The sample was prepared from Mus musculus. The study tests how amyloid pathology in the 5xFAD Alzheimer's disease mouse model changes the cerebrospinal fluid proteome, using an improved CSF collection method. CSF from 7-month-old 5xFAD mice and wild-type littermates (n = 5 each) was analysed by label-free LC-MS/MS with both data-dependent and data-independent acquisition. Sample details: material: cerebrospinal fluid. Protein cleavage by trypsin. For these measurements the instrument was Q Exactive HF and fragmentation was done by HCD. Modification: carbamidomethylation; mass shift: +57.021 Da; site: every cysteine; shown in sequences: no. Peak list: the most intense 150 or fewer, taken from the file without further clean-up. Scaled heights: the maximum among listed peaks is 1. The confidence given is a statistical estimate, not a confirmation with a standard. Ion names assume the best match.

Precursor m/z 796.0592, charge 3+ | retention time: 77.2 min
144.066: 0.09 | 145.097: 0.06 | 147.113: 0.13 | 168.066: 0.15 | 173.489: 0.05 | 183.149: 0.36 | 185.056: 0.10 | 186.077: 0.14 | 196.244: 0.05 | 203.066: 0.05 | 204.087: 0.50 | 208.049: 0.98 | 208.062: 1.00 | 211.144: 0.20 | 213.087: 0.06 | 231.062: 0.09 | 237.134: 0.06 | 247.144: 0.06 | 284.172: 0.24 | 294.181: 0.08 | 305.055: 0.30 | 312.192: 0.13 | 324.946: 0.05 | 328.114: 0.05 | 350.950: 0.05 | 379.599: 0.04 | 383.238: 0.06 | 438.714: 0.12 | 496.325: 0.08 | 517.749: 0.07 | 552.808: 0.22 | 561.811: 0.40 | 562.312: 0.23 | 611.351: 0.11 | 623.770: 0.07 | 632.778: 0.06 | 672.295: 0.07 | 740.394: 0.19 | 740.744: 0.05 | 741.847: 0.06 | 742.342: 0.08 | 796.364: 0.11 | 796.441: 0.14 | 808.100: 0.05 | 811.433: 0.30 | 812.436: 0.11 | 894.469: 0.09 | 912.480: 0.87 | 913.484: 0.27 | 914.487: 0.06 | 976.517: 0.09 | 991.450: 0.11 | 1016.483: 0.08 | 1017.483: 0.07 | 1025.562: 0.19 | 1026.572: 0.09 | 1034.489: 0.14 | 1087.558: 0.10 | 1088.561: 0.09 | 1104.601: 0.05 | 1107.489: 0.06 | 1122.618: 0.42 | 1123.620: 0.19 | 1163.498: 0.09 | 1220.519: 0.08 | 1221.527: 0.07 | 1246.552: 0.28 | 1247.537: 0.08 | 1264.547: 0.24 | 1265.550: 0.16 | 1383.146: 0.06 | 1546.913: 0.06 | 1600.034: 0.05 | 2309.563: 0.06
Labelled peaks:
- 147.11: y1 +K
- 284.17: y2 +H
- 383.24: y3 +V
- 496.33: y4 +I
- 611.35: y5 +D
- 740.39: y6 +E
- 811.43: y7 +A
- 912.48: y8 +T
- 1025.56: y9 +L
- 1122.62: y10 +P
- 561.81: y10^2
- 231.06: b2 +DD
- 328.11: b3 +P
- 991.45: b9
- 1163.50: b11 +DG
- 1264.55: b12 +T
- 632.78: b12^2
- 894.47: y8-18
- 1104.60: y10-18
- 552.81: y10-18^2
- 623.77: b12-18^2
- 672.30: b13-18^2
- 203.07: a2
- 183.15: internal PL-28
- 211.14: internal PL
- 213.09: internal DP
- 237.13: internal VH
- 294.18: internal TPL-18
- 312.19: internal TPL
- 562.31: y10^2 M+1
- 812.44: y7 M+1
- 913.48: y8 M+1
- 914.49: y8 M+2
- 1026.57: y9 M+1
- 1123.62: y10 M+1
- 1265.55: b12 M+1
Best candidate: DDPDGLHQLDGTPLTAEDIVHK
Reliability: confident, 99%
Modified residues: none
Elemental formula: C102H160N28O38
Calculated mass: 2385.1448 Da
Precursor mass error: +4.6 ppm
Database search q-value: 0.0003
Species: Mus musculus
Precursor neutral mass: 2385.156 Da
Cleavage: one end was not made by the enzyme